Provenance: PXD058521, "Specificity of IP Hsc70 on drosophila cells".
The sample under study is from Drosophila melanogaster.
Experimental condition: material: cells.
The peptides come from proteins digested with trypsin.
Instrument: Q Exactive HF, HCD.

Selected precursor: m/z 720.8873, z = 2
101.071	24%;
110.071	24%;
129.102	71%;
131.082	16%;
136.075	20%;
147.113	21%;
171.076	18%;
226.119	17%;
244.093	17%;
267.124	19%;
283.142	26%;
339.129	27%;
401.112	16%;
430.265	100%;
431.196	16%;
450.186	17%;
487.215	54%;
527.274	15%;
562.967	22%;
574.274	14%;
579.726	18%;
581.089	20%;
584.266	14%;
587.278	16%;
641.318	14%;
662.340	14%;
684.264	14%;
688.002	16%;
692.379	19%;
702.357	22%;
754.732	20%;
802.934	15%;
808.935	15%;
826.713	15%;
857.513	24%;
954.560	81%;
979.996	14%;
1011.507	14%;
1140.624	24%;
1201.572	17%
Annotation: 147.113 (y1), 430.265 (y4), 857.513 (y9), 954.560 (y10), 1140.624 (y12), 692.379 (y14++), 487.215 (b5), 584.266 (b6), 1011.507 (b11), 129.102 (y1-H2O), 283.142 (b3-H2O)
Interpretation: GDKGEPGLSGLP(ox)GLK - about even, 40% or something else - about even, 60%